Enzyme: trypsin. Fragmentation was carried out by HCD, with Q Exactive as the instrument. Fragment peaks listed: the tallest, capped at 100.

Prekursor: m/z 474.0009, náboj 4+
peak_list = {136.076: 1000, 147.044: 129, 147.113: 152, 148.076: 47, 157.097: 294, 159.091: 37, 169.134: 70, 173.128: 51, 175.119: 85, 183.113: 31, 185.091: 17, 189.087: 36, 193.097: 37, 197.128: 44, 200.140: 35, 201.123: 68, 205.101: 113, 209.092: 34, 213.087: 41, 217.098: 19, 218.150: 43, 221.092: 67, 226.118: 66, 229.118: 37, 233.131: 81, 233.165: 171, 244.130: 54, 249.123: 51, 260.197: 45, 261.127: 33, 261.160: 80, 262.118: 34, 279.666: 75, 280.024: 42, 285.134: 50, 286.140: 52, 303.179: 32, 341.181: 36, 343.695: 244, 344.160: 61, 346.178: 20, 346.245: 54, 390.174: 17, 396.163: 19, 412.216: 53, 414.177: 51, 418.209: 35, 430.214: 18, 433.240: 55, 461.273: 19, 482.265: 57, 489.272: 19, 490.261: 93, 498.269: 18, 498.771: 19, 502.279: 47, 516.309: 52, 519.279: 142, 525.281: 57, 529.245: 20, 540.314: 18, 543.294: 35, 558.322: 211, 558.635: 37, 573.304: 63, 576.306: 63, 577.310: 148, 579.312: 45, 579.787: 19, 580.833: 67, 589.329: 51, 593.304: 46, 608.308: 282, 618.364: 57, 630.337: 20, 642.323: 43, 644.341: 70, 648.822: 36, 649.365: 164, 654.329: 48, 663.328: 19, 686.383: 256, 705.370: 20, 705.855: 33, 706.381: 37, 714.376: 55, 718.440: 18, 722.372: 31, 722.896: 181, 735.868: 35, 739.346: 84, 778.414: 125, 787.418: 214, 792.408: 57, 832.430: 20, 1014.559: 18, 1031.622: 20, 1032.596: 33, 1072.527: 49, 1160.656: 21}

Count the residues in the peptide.
15 residues in total.

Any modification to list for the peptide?
No.

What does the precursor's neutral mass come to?
From (m/z − 1.00728) × 4 we get 1891.974 Da.

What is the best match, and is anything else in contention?
YGVEFHEGKRPWFLK
ID confidence: firm

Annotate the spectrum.
147.11: y1
260.20: y2
1031.62: y8
516.31: y8^2
1160.66: y9
580.83: y9^2
649.37: y10^2
433.24: y10^3
722.90: y11^2
482.27: y11^3
787.42: y12^2
525.28: y12^3
577.31: y14^3
221.09: b2
714.38: y11-NH3^2
778.41: y12-H2O^2
193.10: a2
286.14: internal GVE
396.16: internal EFH-H2O
414.18: internal EFH
136.08: immonium Y
159.09: immonium W

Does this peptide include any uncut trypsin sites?
1, on the C-terminal side of K9.